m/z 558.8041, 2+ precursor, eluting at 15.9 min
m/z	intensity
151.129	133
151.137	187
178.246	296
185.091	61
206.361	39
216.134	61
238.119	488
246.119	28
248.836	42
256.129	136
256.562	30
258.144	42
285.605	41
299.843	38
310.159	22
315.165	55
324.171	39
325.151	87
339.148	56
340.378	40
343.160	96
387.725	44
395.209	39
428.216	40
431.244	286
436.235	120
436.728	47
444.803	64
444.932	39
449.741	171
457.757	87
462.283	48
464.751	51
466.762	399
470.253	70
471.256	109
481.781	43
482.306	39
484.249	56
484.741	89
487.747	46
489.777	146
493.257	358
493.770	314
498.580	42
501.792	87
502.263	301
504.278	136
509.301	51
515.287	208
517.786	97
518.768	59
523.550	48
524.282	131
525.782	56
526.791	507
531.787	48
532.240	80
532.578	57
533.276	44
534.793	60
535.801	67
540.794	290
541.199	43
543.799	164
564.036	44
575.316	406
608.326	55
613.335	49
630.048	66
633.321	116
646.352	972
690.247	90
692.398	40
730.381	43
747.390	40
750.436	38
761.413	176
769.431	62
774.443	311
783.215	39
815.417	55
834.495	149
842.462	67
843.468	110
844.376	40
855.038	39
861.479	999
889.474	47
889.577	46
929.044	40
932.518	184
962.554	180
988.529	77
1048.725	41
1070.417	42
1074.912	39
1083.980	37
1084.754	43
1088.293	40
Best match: SPASKAARESL
Reliability: 0.99
Modified residues: none
Precursor mass error: +0.1 ppm
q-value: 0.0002
Source protein: Rho family-interacting cell polarization regulator 2 (RIPOR2, Q9Y4F9)
Precursor neutral mass: 1115.594 Da
Identified fragments: 185.091 -> b2, 216.134 -> internal SK, 238.119 -> b3-18, 256.129 -> b3, 315.165 -> y6-17^2+, 325.151 -> b4-18, 343.160 -> b4, 387.725 -> y7^2+, 431.244 -> y8^2+, 449.741 -> b9^2+, 457.757 -> y9-18^2+, 466.762 -> y9^2+, 471.256 -> b5, 484.249 -> b10-18^2+, 484.741 -> b10-17^2+, 493.257 -> b10^2+, 504.278 -> y4, 515.287 -> y10^2+, 524.282 -> b6-18, 575.316 -> y5, 613.335 -> b7, 646.352 -> y6, 769.431 -> b8, 774.443 -> y7, 843.468 -> y8-18, 861.479 -> y8, 932.518 -> y9

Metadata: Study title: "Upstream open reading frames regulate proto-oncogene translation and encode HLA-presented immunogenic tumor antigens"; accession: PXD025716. This sample is of Homo sapiens origin. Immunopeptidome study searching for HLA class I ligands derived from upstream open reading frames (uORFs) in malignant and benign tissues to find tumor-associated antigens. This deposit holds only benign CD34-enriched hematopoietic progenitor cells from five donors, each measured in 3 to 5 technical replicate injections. Sample conditions: material: CD34-enriched hematopoietic progenitor cells from mobilized blood; clinical group: benign (no hematological malignancy); extract: HLA class I peptides (W6/32 immunoaffinity); method: nano-LC-MS/MS, Orbitrap Fusion Lumos, CID, positive. There was no protease digestion in this experiment. Dissociation method: CID.